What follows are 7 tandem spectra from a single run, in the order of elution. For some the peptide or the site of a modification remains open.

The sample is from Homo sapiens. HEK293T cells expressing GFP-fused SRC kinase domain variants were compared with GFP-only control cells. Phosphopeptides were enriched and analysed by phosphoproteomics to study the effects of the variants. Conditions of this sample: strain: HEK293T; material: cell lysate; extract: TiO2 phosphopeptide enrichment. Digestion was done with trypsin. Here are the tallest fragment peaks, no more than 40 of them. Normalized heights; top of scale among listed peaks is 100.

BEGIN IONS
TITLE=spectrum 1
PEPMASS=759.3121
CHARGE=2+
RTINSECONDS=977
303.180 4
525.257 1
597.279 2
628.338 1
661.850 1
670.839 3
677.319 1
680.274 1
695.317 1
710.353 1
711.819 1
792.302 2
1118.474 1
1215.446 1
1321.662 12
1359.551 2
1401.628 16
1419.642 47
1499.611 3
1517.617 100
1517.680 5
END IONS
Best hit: ASS(+79.97)SGPRS(+79.97)PLDQR (45%); alternatively ASSS(+79.97)GPRS(+79.97)PLDQR (35%); alternatively ASS(+79.97)S(+79.97)GPRSPLDQR (5%)
The fragments leave the site open.
Fragment assignments (best match):
| m/z | ion |
|---|---|
| 303.18 | y2 |
| 628.34 | y5 |
| 680.27 | y11^2+ |
| 792.30 | b8-H3PO4 |
| 1215.45 | b11 |
| 1359.55 | y11 |
| 1517.62 | p |

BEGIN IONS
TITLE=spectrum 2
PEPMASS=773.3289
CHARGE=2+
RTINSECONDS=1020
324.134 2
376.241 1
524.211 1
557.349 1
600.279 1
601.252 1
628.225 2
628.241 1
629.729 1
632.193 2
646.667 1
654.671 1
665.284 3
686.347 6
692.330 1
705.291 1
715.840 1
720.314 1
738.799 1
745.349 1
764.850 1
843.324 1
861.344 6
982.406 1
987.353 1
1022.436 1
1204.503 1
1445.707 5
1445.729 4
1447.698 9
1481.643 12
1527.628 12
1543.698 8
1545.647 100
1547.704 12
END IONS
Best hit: HADAEM(+15.99)TGY(+79.97)VVTR (45%); alternatively HADAEM(+15.99)T(+79.97)GYVVTR (10%); alternatively HADAEM(+15.99)TGYVVT(+79.97)R (5%); alternatively something unlisted (40%)
The fragments leave the site open.
Fragment assignments (best match):
| m/z | ion |
|---|---|
| 324.13 | b3 |
| 524.21 | b5 |
| 1022.44 | y8 |
| 1204.50 | y10-H2O |
| 1545.65 | p |

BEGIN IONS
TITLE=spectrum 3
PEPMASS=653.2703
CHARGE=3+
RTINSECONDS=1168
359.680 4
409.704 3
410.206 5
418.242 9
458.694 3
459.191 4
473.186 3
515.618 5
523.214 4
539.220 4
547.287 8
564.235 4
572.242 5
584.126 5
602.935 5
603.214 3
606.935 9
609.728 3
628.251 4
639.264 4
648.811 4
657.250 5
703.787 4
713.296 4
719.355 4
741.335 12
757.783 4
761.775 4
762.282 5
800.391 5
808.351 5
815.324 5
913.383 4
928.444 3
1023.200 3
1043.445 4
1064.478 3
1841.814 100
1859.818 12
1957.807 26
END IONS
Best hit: VY(+79.97)RIEGDETS(+79.97)TEAATR (70%); alternatively VY(+79.97)RIEGDETST(+79.97)EAATR (20%)
The fragments leave the site open.
Fragment assignments (best match):
| m/z | ion |
|---|---|
| 409.70 | y8-H3PO4^2+ |
| 418.24 | y4 |
| 458.69 | y8^2+ |
| 459.19 | y8^2+ M+1 |
| 523.21 | y9^2+ |
| 547.29 | y5 |
| 572.24 | b9^2+ |
| 741.34 | b5 |
| 761.78 | b12-H2O^2+ |
| 762.28 | b12-H2O^2+ M+1 |
| 808.35 | y14^2+ |
| 815.32 | y7 |
| 913.38 | b7 |
| 1957.81 | p |

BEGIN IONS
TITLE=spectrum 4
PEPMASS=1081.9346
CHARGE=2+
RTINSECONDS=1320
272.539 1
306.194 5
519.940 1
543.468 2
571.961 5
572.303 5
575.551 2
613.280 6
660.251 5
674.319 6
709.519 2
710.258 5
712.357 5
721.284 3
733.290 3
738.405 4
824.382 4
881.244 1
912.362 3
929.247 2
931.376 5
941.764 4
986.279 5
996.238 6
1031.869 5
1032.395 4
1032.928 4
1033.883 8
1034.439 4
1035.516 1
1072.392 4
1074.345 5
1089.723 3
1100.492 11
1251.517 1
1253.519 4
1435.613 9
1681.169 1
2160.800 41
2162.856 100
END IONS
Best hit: STDSSSYPSPC(+57.02)ASPS(+79.97)PPSSGK (45%); alternatively STDSSSYPSPC(+57.02)AS(+79.97)PSPPSSGK (15%); alternatively something unlisted (40%)
The fragments leave the site open.
Fragment assignments (best match):
| m/z | ion |
|---|---|
| 572.30 | y6 |
| 710.26 | b7-H2O |
| 721.28 | y7-H2O |
| 912.36 | b9 |
| 1032.93 | p-H3PO4^2+ |
| 1251.52 | y12 |
| 1435.61 | y14 |
| 2162.86 | p |

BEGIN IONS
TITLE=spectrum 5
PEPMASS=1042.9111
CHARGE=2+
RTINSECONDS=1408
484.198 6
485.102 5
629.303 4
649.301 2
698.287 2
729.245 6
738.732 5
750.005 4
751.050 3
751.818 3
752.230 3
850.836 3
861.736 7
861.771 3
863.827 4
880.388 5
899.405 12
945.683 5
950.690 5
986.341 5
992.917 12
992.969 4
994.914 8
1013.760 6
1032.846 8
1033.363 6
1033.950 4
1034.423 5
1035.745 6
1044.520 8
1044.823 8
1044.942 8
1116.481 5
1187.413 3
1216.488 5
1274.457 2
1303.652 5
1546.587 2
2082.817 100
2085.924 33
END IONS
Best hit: LATMYSSGSPEGGSDSS(+79.97)ESR (15%); alternatively LATMYSSGSPEGGSDSSES(+79.97)R (15%); alternatively LATMYSSGSPEGGSDS(+79.97)SESR (15%); alternatively LATMYSSGSPEGGS(+79.97)DSSESR (10%); alternatively something unlisted (45%)
The fragments leave the site open.
Fragment assignments (best match):
| m/z | ion |
|---|---|
| 649.30 | b6-H2O |
| 880.39 | b9-H2O |
| 1187.41 | y11 |
| 1274.46 | y12 |

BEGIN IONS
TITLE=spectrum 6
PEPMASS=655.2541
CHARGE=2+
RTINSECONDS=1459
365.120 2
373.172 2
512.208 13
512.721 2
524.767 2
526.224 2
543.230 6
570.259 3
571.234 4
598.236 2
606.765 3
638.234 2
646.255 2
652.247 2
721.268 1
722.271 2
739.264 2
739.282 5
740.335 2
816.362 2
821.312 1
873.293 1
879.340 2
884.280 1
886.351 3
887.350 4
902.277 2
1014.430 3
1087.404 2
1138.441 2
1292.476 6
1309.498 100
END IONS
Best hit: NGDHFSY(+79.97)FSR (90%); alternatively NGDHFSYFS(+79.97)R (10%)
The fragments leave the site open.
Fragment assignments (best match):
| m/z | ion |
|---|---|
| 512.21 | y7^2+ |
| 543.23 | a5 |
| 571.23 | b5 |
| 598.24 | y9^2+ |
| 646.26 | p-H2O^2+ |
| 652.25 | y4 |
| 721.27 | y5-H2O |
| 739.28 | y5 |
| 886.35 | y6 |
| 887.35 | y6 M+1 |
| 1138.44 | y8 |
| 1309.50 | p |

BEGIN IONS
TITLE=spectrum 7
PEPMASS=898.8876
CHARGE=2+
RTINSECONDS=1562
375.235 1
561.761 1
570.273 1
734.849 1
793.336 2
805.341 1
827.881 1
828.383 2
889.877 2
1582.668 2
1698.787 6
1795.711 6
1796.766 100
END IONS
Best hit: VDNLTY(+79.97)RTS(+79.97)PDSLR (35%); alternatively VDNLT(+79.97)YRTS(+79.97)PDSLR (5%); alternatively VDNLTYRT(+79.97)S(+79.97)PDSLR (5%); alternatively VDNLTY(+79.97)RT(+79.97)SPDSLR (5%); alternatively something unlisted (50%)
The fragments leave the site open.
Fragment assignments (best match):
| m/z | ion |
|---|---|
| 375.24 | y3 |
| 889.88 | p-H2O^2+ |
| 1582.67 | y12 |
| 1796.77 | p |